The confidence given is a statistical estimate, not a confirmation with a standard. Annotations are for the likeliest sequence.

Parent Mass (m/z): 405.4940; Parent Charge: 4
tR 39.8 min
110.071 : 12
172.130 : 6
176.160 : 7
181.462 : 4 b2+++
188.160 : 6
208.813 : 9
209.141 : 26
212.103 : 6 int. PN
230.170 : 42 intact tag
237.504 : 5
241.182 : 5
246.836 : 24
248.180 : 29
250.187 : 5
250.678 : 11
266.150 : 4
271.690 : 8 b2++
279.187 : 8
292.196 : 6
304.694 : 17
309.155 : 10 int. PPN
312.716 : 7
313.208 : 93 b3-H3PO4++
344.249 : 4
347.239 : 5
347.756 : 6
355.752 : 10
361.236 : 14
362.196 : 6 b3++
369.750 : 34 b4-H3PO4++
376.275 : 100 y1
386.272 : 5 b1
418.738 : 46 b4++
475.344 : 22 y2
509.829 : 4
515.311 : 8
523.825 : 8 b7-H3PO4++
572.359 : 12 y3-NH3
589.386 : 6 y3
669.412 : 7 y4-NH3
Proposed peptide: [TMT6plex]-RRT[Phospho]LPPNVK[TMT6plex] (near certain)
Mods: a TMT 6/10/11-plex tag on the N-terminus, phosphorylation on T3 and a TMT 6/10/11-plex tag on K9
Molecular formula: C63[13C]8H126N19[15N]2O19P
Monoisotopic mass: 1617.9486 Da
Intensity explained: 63%
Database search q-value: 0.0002

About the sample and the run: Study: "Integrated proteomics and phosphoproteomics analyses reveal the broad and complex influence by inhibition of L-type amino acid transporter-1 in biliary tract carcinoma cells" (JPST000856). Taxonomy: Homo sapiens. The sample: strain: KKU-213; material: biliary tract cancer cells; extract: IMAC phosphopeptide enrichment. Digested with trypsin. Instrument of acquisition: Q Exactive.